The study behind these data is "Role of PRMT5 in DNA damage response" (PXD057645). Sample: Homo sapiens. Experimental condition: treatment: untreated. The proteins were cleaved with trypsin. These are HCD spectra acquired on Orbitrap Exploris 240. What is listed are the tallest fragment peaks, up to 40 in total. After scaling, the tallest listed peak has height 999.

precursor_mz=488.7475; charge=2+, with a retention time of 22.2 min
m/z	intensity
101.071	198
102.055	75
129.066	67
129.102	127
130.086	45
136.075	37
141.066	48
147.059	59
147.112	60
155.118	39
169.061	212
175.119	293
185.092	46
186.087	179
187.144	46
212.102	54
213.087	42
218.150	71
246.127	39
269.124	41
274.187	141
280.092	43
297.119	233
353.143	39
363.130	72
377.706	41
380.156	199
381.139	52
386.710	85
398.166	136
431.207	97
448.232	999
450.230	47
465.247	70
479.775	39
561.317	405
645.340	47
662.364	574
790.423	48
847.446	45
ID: EGQTIC(pam)VR, probability 0.90
Chemical formula: C39H69N13O14S; Intensity explained: 73%; Bonds covered: 7 of 7; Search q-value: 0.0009; Protein match: Protein arginine N-methyltransferase 5 (PRMT5, O14744); Species: Homo sapiens
Fragment assignments:
mz,ion
175.119,y1
274.187,y2
448.232,y3
561.317,y4
662.364,y5
790.423,y6
847.446,y7
431.207,y3-NH3
645.340,y5-NH3
386.710,y6-H2O^2
169.061,b2-H2O
297.119,b3-H2O
398.166,b4-H2O
102.055,a1
186.087,int(GQ)
101.071,immonium Q